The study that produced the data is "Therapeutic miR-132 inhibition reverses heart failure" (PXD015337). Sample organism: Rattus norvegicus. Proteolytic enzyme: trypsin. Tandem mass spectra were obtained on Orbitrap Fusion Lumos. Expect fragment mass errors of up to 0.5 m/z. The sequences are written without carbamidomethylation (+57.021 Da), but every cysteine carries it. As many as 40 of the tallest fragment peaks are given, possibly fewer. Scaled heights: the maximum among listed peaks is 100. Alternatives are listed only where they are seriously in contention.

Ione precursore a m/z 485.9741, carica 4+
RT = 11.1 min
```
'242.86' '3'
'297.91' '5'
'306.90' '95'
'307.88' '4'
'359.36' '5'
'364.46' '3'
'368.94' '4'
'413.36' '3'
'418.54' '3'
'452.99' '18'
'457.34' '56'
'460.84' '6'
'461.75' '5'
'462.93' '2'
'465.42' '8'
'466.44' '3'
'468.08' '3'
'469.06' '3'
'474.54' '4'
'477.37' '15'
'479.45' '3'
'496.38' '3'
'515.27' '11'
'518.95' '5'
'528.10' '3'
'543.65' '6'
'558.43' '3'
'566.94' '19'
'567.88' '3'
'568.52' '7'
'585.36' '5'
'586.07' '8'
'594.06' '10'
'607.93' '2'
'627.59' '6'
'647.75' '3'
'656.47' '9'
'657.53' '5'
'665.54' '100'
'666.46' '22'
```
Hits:
1. DQSSTEKHDWDPPDRK (confidence 0.99)
PTMs: none
Formula: C81H121N25O31
Calculated mass: 1939.8660 Da
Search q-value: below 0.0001
Order not fixed by the main ion series: D1-Q2, S3-H8, D9-D11, P13-K16
Labelled peaks:
665.54 b11++
306.90 y5++
457.34 b8++
566.94 y14+++
515.27 y4
656.47 b11-H2O++